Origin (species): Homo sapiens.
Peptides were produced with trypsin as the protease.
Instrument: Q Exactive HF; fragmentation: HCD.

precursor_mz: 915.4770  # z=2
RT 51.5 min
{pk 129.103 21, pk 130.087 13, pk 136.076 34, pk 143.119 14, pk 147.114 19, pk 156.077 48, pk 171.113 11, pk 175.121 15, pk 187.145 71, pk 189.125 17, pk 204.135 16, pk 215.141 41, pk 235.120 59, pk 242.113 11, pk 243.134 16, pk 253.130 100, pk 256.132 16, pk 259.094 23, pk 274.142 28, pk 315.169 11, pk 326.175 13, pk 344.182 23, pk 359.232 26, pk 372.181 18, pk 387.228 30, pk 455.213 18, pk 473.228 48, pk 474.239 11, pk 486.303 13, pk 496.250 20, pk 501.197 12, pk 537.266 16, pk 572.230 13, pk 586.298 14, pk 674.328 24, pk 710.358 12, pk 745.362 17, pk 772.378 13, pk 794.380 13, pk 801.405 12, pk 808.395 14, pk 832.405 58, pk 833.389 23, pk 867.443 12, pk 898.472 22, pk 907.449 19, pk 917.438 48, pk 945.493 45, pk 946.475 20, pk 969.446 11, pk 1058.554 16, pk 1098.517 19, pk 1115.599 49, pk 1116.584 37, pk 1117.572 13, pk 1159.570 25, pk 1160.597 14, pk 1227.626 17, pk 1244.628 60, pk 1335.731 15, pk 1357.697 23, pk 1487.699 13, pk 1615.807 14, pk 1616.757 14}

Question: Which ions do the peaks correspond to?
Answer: 129.103 = y1-H2O, 130.087 = y1-NH3, 143.119 = internal GL-CO, 147.114 = y1, 171.113 = internal GL, 187.145 = a2, 215.141 = b2, 243.134 = internal IE, 259.094 = internal EE, 326.175 = b3-H2O, 344.182 = b3, 455.213 = b4-H2O, 473.228 = b4, 537.266 = y4, 586.298 = b5, 674.328 = y5, 745.362 = y6, 772.378 = b7, 808.395 = y14^2, 832.405 = y7, 867.443 = b8-H2O, 945.493 = y8, 1058.554 = y9, 1115.599 = y10, 1244.628 = y11, 1357.697 = y12, 1615.807 = y14

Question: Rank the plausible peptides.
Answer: TIEEIEGLISAHDQFK (near certain)